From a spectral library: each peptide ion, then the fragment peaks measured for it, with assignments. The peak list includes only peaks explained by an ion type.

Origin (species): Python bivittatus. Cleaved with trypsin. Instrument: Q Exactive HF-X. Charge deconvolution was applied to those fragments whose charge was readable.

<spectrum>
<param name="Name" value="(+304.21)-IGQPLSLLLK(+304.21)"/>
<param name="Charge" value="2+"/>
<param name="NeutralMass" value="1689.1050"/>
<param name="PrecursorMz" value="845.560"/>
<mz>305.21 390.30 418.30 451.32 475.32 564.40 575.38 603.38 677.49 790.57 813.52 877.60 882.53 900.55 995.62 1013.63 1087.74 1126.71 1239.80 1272.82 1690.11</mz>
<intensity>44 17 48 100 18 37 13 61 20 13 15 17 7 13 12 13 45 20 10 20 99</intensity>
<annotation>"intact tag" "a1" "b1" "y1" "b2" "y2" "a3" "b3" "y3" "y4" "b5" "y5" "b6-18" "b6" "b7-18" "b7" "y7" "b8" "b9" "y9" "p"</annotation>
</spectrum>
Estimated confidence: 99%

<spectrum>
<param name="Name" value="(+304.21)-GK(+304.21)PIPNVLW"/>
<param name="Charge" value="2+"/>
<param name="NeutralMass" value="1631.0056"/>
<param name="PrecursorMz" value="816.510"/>
<mz>159.09 205.10 212.10 305.21 311.17 318.18 362.24 424.26 521.31 628.35 766.54 794.54 891.59 976.68 1004.67 1187.78 1215.77 1286.84 1314.84 1399.93 1427.92 1632.02</mz>
<intensity>2 7 16 13 26 5 4 8 2 9 4 30 5 41 94 9 100 42 73 5 22 10</intensity>
<annotation>"W immonium" "y1" "internal PN" "intact tag" "internal PNV" "y2" "b1" "internal IPNV" "internal PIPNV" "y5" "a2" "b2" "b3" "a4" "b4" "a6" "b6" "a7" "b7" "a8" "b8" "p"</annotation>
</spectrum>
Estimated confidence: 99%

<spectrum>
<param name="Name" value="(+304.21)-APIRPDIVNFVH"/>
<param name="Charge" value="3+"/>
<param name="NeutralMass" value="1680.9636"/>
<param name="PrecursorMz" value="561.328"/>
<mz>110.07 112.09 120.08 156.08 213.09 237.13 255.14 305.21 326.17 348.26 371.75 376.25 586.39 725.46 937.54 954.57 1067.65 1138.73 1166.72 1252.77 1263.74 1280.76 1399.84 1427.83 1498.91 1526.91 1681.98</mz>
<intensity>58 1 32 100 2 2 7 3 1 2 3 10 1 4 2 25 17 3 16 12 2 88 44 30 6 5 4</intensity>
<annotation>"H immonium" "R-17 immonium" "F immonium" "y1" "internal PD" "y2-18" "y2" "intact tag" "internal PDI" "a1" "b4(2+)" "b1" "b3" "b4-17" "b6-17" "b6" "b7" "a8" "b8" "a9" "b9-17" "b9" "a10" "b10" "a11" "b11" "p"</annotation>
</spectrum>
Estimated confidence: 99%

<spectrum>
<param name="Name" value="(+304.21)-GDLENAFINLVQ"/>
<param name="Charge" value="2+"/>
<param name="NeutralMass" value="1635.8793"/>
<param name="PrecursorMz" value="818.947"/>
<mz>120.08 147.08 158.09 186.09 219.11 226.08 228.13 229.12 233.16 244.09 246.14 261.16 305.21 327.20 333.16 341.22 375.20 477.26 488.28 590.35 691.39 719.39 833.43 876.47 886.46 904.47 1023.54 1034.51 1051.54 1164.62 1278.66 1391.75</mz>
<intensity>32 16 1 2 1 1 11 2 4 3 12 3 2 4 1 3 4 8 1 9 1 29 52 3 2 100 6 2 41 8 9 15</intensity>
<annotation>"F immonium" "y1" "internal NA-28" "internal NA" "internal AF" "internal EN-18" "y2-18" "y2-17" "internal FI-28" "internal EN" "y2" "internal FI" "intact tag" "internal NLV" "internal NAF" "y3-18" "internal FIN" "b2" "internal FINL" "b3" "a4" "b4" "b5" "a6" "b6-18" "b6" "a7" "b7-17" "b7" "b8" "b9" "b10"</annotation>
</spectrum>
Estimated confidence: 99%

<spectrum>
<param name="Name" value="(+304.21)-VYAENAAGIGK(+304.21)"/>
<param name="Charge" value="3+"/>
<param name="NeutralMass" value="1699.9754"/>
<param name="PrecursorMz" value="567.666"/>
<mz>136.08 143.08 143.12 158.09 171.11 173.09 186.09 200.10 201.09 226.08 235.11 244.09 257.12 297.12 305.21 311.22 315.13 364.15 376.29 404.28 451.32 478.19 508.34 539.35 610.39 621.43 638.38 660.44 678.45 739.43 749.48 767.43 820.52 853.47 863.46 864.45 881.47 924.51 935.48 952.51 1023.54 1063.54 1080.56</mz>
<intensity>4 2 10 4 2 1 5 2 9 12 1 10 1 4 7 1 7 2 6 31 16 2 100 2 2 9 64 2 32 4 8 81 1 2 4 1 38 2 2 39 5 3 14</intensity>
<annotation>"Y immonium" "internal AA" "internal GI-28" "internal NA-28" "internal GI" "internal AE-28" "internal NA" "internal AAG" "internal AE" "internal EN-18" "internal YA" "internal EN" "internal NAA" "internal AEN-18" "intact tag" "y3(2+)" "internal AEN" "internal YAE" "a1" "b1" "y1" "internal YAEN" "y2" "a2" "a3" "y3" "b3" "y4-18" "y4" "a4" "y5" "b4" "y6" "a5" "b5-18" "b5-17" "b5" "a6" "b6-17" "b6" "b7" "b8-17" "b8"</annotation>
</spectrum>
Estimated confidence: 99%